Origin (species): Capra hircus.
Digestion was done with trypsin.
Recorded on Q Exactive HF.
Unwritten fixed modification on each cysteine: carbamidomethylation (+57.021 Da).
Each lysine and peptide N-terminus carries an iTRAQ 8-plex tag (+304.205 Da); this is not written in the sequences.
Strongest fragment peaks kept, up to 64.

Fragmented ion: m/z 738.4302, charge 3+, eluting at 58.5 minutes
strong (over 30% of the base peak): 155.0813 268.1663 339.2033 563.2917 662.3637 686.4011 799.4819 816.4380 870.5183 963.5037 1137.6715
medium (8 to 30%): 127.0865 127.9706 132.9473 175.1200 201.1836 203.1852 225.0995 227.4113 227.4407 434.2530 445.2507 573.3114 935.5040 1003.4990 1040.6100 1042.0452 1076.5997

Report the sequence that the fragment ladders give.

For the precursor at m/z 738.4302 in charge state 3+, the neutral mass is 2212.269 Da.

Stepping through the y ions from the C-terminus, beginning from water plus a proton (19.018):
y1 175.1200: +156.1022 = R
y 445.2507: +270.1307 = maybe N + R; order not shown
y 573.3114: +128.0607 = Q
y 686.4011: +113.0897 = L/I
y 799.4819: +113.0808 = L/I
y 870.5183: +71.0364 = A
y 1040.6100: +170.0917 = maybe A + V, or G + L/I; order not shown
y 1137.6715: +97.0615 = P
Last y ion to MH+: 1075.60 = an unresolved gap

Stepping through the b ions from the N-terminus, beginning from a proton (1.007):
b1 434.2530: +433.2457 = E with the terminal +304.21
b2 563.2917: +129.0387 = E
b3 662.3637: +99.0720 = V
b5 816.4380: +154.0743 = maybe G + P; order not shown
b6 963.5037: +147.0657 = F
b7 1076.5997: +113.0960 = L/I

From these steps alone: EEV[154.0743 Da]FLP[170.0917 Da]ALLQ[270.1307 Da]R. I and L are not distinguished.

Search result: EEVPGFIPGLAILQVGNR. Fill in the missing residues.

- PG: calculated 154.074, observed 154.0743
- GL: calculated 170.106, observed 170.0917
- VGN: calculated 270.133, observed 270.1307
Calculated mass 2212.252 Da; observed 2212.269 Da.

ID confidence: highly likely, 90%
Ion assignments: internal PG-CO at 127.0865, internal PG at 155.0813, y1+ at 175.1200, internal IPG at 268.1663, internal PGLA at 339.2033, b1+ at 434.2530, y4+ at 445.2507, b2+ at 563.2917, y5+ at 573.3114, b3+ at 662.3637, y6+ at 686.4011, y7+ at 799.4819, b5+ at 816.4380, y8+ at 870.5183, b6+ at 963.5037, y10+ at 1040.6100, b7+ at 1076.5997, y11+ at 1137.6715